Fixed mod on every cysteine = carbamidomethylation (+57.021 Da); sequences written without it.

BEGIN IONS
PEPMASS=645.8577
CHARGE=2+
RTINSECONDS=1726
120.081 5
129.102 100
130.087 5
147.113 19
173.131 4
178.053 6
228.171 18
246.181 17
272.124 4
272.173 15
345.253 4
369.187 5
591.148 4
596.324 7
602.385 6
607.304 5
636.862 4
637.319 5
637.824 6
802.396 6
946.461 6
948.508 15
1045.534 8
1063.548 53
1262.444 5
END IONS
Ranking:
- VKDSCVGSLVVK [almost certain, 99%]
Mods: only the fixed ones | Formula: C55H99N15O18S | Calculated monoisotopic mass: 1289.7013 Da | Mass error: -0.4 ppm | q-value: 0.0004 | Protein: Complement C3 (C3, P01024) | Residues: 555-566 | Protein's organism: Homo sapiens | Neutral mass: 1289.701 Da | Peptide ends: one end was not made by the enzyme | Order not fixed by the main ion series: S4-V6, G7-L9
Assigned peaks:
* 147.113 = y1
* 246.181 = y2
* 345.253 = y3
* 602.385 = y6
* 948.508 = y9
* 1063.548 = y10
* 596.324 = y11 2+
* 228.171 = b2
* 946.461 = b9
* 1045.534 = b10
* 129.102 = y1-H2O
* 130.087 = y1-NH3
* 636.862 = p-H2O 2+

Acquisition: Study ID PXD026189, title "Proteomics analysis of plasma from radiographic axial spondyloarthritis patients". Sample from Homo sapiens. The peptides result from digestion with trypsin. The experiment used Q Exactive HF as its mass spectrometer.